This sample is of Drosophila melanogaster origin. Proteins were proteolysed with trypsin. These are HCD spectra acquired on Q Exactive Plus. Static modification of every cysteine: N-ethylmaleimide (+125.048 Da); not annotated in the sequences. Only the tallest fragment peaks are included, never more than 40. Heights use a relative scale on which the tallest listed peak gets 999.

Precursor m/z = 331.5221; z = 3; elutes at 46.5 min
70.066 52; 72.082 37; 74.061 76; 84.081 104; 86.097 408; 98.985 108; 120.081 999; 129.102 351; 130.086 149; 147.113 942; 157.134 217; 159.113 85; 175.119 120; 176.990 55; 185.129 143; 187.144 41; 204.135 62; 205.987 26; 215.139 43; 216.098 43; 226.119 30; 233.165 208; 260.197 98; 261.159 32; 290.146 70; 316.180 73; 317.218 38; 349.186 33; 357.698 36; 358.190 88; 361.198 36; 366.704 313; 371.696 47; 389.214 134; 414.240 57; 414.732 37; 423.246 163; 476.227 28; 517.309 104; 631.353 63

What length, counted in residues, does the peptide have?
Length: 8 residues.

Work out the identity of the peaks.
175.119: y1 +R
290.146: y2 +D
389.214: y3 +V
517.309: y4 +K
631.353: y5 +N
316.180: y5 2+
366.704: y6 2+ +T
423.246: y7 2+ +L
261.159: b2 +FL
357.698: y6-H2O 2+
358.190: y6-NH3 2+
414.240: y7-H2O 2+
414.732: y7-NH3 2+
233.165: a2
187.144: int(LT-CO)
215.139: int(LT)
216.098: int(TN)
72.082: imm(V)
74.061: imm(T)
84.081: imm(K-NH3)
86.097: imm(L/I)
120.081: imm(F)

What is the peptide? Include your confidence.
FLTNKVDR [firm]

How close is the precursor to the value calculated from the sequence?
-0.6 ppm, based on a calculated m/z of 331.5223.